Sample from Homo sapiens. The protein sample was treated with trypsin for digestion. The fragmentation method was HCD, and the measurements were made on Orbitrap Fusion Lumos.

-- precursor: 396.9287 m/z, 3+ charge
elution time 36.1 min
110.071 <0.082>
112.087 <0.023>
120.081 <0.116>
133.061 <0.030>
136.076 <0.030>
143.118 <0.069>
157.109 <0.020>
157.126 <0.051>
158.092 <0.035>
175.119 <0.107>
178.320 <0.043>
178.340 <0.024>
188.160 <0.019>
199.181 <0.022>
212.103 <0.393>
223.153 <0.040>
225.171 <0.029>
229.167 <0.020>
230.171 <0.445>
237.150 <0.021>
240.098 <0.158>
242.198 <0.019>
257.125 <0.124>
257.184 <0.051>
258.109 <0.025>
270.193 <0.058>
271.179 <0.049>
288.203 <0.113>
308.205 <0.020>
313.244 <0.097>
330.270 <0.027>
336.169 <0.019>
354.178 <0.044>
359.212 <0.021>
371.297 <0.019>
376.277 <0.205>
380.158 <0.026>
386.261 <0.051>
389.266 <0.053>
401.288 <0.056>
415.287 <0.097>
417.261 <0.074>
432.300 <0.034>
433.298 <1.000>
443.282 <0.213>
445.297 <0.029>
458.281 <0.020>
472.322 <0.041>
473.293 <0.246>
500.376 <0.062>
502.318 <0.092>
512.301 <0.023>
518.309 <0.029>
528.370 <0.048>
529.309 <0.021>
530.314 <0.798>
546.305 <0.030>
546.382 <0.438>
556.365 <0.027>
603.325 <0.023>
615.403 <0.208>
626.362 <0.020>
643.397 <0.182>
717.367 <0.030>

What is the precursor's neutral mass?
Applying (m/z − 1.00728) × 3 yields 1187.764 Da.

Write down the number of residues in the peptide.
Peptide length = 7 residues.

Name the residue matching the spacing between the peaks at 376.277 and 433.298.
The residue matching the gap of 57.021 is glycine (G), residue mass 57.021.

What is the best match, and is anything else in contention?
1. DK[TMT6plex]GLLGK[TMT6plex] (confidence 0.95)

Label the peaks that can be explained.
230.171 = cleaved tag, 237.150 = b2 2+, 376.277 = y1, 415.287 = y2-H2O, 433.298 = y2, 445.297 = a2, 473.293 = b2, 502.318 = a3, 512.301 = b3-H2O, 528.370 = y3-H2O, 530.314 = b3, 546.382 = y3, 615.403 = a4, 643.397 = b4

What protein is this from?
Extended synaptotagmin-2 (ESYT2, A0FGR8), residues 884 to 890.